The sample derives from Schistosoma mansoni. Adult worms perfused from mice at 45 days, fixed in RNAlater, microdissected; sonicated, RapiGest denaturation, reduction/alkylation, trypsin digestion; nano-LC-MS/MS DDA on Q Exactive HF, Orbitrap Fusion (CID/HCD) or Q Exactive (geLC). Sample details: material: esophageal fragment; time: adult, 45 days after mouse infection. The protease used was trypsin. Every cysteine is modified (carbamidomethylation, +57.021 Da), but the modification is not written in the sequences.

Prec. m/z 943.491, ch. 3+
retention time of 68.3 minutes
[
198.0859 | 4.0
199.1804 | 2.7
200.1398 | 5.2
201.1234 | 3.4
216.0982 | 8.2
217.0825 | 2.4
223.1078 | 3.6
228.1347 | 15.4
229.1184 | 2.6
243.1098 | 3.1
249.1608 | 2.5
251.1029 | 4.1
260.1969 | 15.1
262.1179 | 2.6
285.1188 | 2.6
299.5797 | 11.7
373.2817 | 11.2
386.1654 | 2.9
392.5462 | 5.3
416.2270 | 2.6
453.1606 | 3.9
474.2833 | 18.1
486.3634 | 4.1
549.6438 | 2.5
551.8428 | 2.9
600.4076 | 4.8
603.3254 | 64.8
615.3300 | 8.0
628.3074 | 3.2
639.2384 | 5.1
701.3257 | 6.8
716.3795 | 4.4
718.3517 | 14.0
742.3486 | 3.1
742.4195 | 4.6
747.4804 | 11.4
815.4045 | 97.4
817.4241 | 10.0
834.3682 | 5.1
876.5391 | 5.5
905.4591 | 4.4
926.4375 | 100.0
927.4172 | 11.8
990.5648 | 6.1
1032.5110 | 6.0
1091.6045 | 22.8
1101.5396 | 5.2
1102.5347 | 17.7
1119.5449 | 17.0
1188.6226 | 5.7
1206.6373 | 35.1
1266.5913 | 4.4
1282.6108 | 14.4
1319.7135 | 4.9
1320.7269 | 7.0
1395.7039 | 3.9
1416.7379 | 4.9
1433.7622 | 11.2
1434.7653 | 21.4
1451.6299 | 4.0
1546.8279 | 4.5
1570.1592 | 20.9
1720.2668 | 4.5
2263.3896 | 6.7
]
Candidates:
1. KMNQLTTSQSYINLDTDQFNLLLK - 0.99
Chemical formula: C124H202N32O41S
Monoisotopic mass: 2827.4426 Da
Matched intensity: 32%
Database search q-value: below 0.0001
From protein: Dolichyl-diphosphooligosaccharide-proteinglycos yl transferase-related (G4VH66)
Protein's organism: Schistosoma mansoni
Ion assignments:
1206.6373,y10+
1091.6045,y9+
1102.5347,b10-NH3+
1119.5449,b10+
260.1969,y2+
1282.6108,b11+
747.4804,y6+
1433.7622,y12+
373.2817,y3+
817.4241,b7+
615.3300,b5+
1320.7269,y11+ M+1
990.5648,y8+
1032.5110,b9+
1188.6226,y10-H2O+
1101.5396,b10-H2O+
1319.7135,y11+
1416.7379,y12-NH3+
600.4076,y5+
1546.8279,y13+
716.3795,b6+
486.3634,y4+
1395.7039,b12+
243.1098,b4-NH3++